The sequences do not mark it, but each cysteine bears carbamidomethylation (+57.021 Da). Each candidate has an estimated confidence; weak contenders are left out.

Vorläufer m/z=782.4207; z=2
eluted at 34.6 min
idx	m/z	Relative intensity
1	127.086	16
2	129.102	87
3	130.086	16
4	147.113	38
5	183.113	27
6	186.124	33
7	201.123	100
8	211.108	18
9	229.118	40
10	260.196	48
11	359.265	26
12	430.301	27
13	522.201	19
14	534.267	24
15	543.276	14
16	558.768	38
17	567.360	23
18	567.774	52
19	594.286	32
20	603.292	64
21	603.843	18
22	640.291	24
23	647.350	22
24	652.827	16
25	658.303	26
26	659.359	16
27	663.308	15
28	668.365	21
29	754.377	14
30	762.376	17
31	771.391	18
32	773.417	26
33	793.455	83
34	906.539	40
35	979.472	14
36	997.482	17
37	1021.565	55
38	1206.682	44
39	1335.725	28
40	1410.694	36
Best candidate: EVEGKDLPEHAVLK, probability 99%
Modifications: none | Theoretical neutral mass: 1562.8304 Da | Share of listed intensity explained: 89% | Protein's organism: Homo sapiens | Neutral mass: 1562.827 Da | Stretches of unproven order: E1-V2, G4-K5, P8-E9
Ion assignments: 147.113 y1; 260.196 y2; 359.265 y3; 430.301 y4; 567.360 y5; 793.455 y7; 906.539 y8; 1021.565 y9; 1206.682 y11; 603.843 y11++; 1335.725 y12; 668.365 y12++; 229.118 b2; 543.276 b5; 658.303 b6; 771.391 b7; 997.482 b9; 567.774 b10++; 603.292 b11++; 652.827 b12++; 129.102 y1-H2O; 130.086 y1-NH3; 659.359 y12-H2O++; 211.108 b2-H2O; 640.291 b6-H2O; 979.472 b9-H2O; 558.768 b10-H2O++; 594.286 b11-H2O++; 201.123 a2; 773.417 p-H2O++; 186.124 int. GK; 534.267 int. PEHAV; 647.350 int. PEHAVL

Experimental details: This sample is of Homo sapiens origin. Recorded for this sample: clinical group: histologically normal; time: fetal; material: gut; extract: basic reversed-phase peptide fractionation; method: basic reversed-phase fractionation, LTQ Orbitrap Elite; fraction: 20. Acquired with HCD fragmentation.